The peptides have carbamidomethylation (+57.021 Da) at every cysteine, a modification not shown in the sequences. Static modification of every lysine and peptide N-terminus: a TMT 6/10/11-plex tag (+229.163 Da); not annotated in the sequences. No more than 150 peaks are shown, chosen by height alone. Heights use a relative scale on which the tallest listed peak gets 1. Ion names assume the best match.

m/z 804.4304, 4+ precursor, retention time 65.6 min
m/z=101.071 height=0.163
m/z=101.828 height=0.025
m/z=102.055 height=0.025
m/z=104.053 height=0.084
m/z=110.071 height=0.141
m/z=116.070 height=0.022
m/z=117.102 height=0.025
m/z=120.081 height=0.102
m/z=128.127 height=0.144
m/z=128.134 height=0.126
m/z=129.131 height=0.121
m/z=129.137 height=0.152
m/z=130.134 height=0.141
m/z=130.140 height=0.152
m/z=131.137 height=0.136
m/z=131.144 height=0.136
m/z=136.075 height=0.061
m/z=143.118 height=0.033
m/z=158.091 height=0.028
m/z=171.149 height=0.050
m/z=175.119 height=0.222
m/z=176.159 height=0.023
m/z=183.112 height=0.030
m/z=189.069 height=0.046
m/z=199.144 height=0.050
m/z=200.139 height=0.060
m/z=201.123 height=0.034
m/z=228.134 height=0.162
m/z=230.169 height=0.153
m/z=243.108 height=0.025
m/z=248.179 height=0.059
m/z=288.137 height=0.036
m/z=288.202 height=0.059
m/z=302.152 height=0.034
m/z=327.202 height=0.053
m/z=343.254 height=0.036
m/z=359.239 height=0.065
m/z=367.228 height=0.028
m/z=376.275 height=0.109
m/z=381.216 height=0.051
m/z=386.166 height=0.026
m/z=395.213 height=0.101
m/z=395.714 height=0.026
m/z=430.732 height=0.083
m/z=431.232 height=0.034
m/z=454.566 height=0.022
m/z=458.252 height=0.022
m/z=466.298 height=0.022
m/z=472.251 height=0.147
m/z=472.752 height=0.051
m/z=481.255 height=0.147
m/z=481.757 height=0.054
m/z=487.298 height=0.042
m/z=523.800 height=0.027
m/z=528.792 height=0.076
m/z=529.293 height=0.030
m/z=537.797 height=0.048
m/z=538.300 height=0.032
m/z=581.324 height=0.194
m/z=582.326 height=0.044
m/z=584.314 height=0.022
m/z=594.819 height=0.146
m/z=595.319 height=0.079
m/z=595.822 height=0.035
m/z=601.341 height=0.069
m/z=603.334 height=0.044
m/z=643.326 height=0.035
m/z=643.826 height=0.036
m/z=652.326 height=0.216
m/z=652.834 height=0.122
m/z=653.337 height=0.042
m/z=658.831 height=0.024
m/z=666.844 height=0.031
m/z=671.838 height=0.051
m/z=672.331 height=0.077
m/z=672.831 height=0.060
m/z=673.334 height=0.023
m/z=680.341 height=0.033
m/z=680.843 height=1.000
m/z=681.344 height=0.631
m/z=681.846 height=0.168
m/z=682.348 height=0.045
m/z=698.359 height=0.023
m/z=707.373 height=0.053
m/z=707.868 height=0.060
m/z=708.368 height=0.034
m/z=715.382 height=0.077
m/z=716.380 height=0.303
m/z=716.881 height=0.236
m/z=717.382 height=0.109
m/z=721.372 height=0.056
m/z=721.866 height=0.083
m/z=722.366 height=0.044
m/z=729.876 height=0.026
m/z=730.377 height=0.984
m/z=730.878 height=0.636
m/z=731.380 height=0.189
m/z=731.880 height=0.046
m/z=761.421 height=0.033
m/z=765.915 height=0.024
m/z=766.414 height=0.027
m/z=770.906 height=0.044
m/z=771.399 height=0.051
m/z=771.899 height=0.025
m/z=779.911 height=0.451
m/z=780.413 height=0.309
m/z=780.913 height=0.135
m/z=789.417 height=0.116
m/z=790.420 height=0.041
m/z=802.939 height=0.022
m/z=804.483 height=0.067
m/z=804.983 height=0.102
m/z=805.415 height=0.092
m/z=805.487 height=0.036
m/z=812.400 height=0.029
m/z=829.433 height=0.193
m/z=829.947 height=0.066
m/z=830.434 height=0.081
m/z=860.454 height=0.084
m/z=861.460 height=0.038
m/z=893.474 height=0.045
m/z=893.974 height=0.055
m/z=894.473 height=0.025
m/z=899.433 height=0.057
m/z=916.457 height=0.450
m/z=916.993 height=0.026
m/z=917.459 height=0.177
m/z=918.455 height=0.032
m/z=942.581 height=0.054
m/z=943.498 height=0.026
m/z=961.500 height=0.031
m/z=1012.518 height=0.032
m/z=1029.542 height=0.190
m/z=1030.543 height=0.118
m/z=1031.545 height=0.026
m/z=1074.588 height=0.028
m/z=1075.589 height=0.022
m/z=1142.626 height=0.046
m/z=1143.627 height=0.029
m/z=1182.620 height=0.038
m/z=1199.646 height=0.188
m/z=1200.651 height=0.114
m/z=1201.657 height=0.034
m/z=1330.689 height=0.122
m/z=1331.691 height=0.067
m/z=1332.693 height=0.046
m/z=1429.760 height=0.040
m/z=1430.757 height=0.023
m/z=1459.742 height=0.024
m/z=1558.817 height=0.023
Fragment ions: 175.119 = y1 +R | 288.202 = y2 +L | 359.239 = y3 +A | 487.298 = y4 +Q | 601.341 = y5 +N | 715.382 = y6 +N | 829.433 = y7 +N | 916.457 = y8 +S | 1029.542 = y9 +L | 1142.626 = y10 +L | 1199.646 = y11 +G | 1330.689 = y12 +M | 1429.760 = y13 +V | 367.228 = b1 +H | 466.298 = b2 +V | 581.324 = b3 +D | 789.417 = b5 +AH | 395.213 = b5 2+ | 860.454 = b6 +A | 430.732 = b6 2+ | 961.500 = b7 +T | 481.255 = b7 2+ | 1074.588 = b8 +L | 537.797 = b8 2+ | 594.819 = b9 2+ +N | 652.326 = b10 2+ +D | 680.843 = b11 2+ +G | 1459.742 = b12 +V | 730.377 = b12 2+ | 1558.817 = b13 +V | 779.911 = b13 2+ | 893.474 = b15 2+ +VQ | 158.091 = y1-NH3 | 584.314 = y5-NH3 | 698.359 = y6-NH3 | 812.400 = y7-NH3 | 899.433 = y8-NH3 | 1012.518 = y9-NH3 | 1182.620 = y11-NH3 | 943.498 = b7-H2O | 472.251 = b7-H2O 2+ | 528.792 = b8-H2O 2+ | 643.326 = b10-H2O 2+ | 671.838 = b11-H2O 2+ | 672.331 = b11-NH3 2+ | 721.372 = b12-H2O 2+ | 721.866 = b12-NH3 2+ | 770.906 = b13-H2O 2+ | 761.421 = a5 | 171.149 = int VV-CO | 183.112 = int LS-H2O | 189.069 = int MG | 199.144 = int VV | 200.139 = int LN-CO | 201.123 = int LS | 228.134 = int LN | 243.108 = int NQ | 288.137 = int VMG | 302.152 = int MGL | 327.202 = int VVQ | 386.166 = int NDGV | 101.071 = immonium Q | 104.053 = immonium M | 110.071 = immonium H | 230.169 = whole tag | 128.127 = reporter ion | 128.134 = reporter ion | 129.131 = reporter ion | 129.137 = reporter ion | 130.134 = reporter ion | 130.140 = reporter ion | 131.137 = reporter ion | 131.144 = reporter ion | 395.714 = b5 2+ M+1 | 431.232 = b6 2+ M+1 | 472.752 = b7-H2O 2+ M+1 | 481.757 = b7 2+ M+1 | 529.293 = b8-H2O 2+ M+1 | 538.300 = b8 2+ M+1 | 582.326 = b3 M+1 | 595.319 = b9 2+ M+1 | 595.822 = b9 2+ M+2 | 643.826 = b10-H2O 2+ M+1 | 652.834 = b10 2+ M+1 | 653.337 = b10 2+ M+2 | 672.831 = b11-NH3 2+ M+1 | 673.334 = b11-NH3 2+ M+2 | 681.344 = b11 2+ M+1 | 681.846 = b11 2+ M+2 | 682.348 = b11 2+ M+3 | 722.366 = b12-NH3 2+ M+1 | 730.878 = b12 2+ M+1 | 731.380 = b12 2+ M+2 | 731.880 = b12 2+ M+3 | 780.413 = b13 2+ M+1 | 780.913 = b13 2+ M+2 | 790.420 = b5 M+1 | 830.434 = y7 M+1 | 861.460 = b6 M+1 | 893.974 = b15 2+ M+1 | 894.473 = b15 2+ M+2 | 917.459 = y8 M+1 | 918.455 = y8 M+2 | 1030.543 = y9 M+1 | 1031.545 = y9 M+2 | 1075.589 = b8 M+1 | 1143.627 = y10 M+1 | 1200.651 = y11 M+1 | 1201.657 = y11 M+2 | 1331.691 = y12 M+1 | 1332.693 = y12 M+2 | 1430.757 = y13 M+1
Proposed sequence: HVDAHATLNDGVVVQVMGLLSNNNQALR (almost certain, 99%)
Calculated monoisotopic mass: 3213.6880 Da; Cleavages seen: 25 of 27; Protein match: Ras GTPase-activating protein-binding protein 1 (G3BP1, Q13283); Residues: 79-106; Residues whose order the peaks leave open: A4-H5, V14-Q15

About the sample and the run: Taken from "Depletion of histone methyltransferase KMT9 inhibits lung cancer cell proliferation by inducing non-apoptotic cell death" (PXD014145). The sample was taken from Homo sapiens. Cells lysed in RapiGest/HEPES, reduced (DTT), alkylated (iodoacetamide), two-step trypsin digestion, iST desalting, TMT-10plex labelling, high-pH reversed-phase fractionation; nanoLC C18 on Q Exactive Plus, DDA top-10. Experimental condition: strain: A549; material: cells; time: 3 days after transfection; medium: DMEM with 10% fetal calf serum; mixed conditions: siControl and siKMT9alpha knock-down, 4 replicates each. The proteins had been digested by trypsin. Which fragmentation method? HCD.